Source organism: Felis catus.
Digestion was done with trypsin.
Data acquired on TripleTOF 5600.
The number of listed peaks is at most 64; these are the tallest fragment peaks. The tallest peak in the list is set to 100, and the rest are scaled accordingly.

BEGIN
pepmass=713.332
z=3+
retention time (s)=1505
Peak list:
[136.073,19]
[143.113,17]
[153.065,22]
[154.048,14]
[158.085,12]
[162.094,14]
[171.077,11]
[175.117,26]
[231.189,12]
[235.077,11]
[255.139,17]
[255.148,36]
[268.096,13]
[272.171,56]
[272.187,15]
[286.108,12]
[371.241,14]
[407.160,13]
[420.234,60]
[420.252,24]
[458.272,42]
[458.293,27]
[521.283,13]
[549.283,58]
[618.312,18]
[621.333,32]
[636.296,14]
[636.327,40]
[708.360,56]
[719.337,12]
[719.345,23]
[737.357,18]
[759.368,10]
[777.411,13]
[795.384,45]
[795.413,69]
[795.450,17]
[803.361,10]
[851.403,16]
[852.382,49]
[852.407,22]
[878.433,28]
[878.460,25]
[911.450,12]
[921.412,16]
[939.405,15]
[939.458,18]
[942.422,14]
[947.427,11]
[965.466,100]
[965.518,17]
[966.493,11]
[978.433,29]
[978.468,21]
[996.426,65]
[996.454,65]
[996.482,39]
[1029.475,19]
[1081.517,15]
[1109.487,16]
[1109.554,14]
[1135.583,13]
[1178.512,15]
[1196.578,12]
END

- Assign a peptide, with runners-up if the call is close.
  [iTRAQ8plex]-DESTDSGLSM[Oxidation]SSYSVPR, confident, 99%

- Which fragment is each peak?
  175.117,y1
272.171,y2
371.241,y3
458.272,y4
621.333,y5
708.360,y6
795.413,y7
942.422,y8
1029.475,y9
420.234,b1
549.283,b2
737.357,b4
852.382,b5
939.405,b6
996.454,b7
1196.578,b9
255.148,y2-NH3
878.433,y8-CH4SO
965.466,y9-CH4SO
618.312,b3-H2O
719.345,b4-H2O
921.412,b6-H2O
978.433,b7-H2O
521.283,a2
136.073,immonium Y

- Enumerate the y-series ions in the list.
  y1, y2, y3, y4, y5, y6, y7, y8 and y9.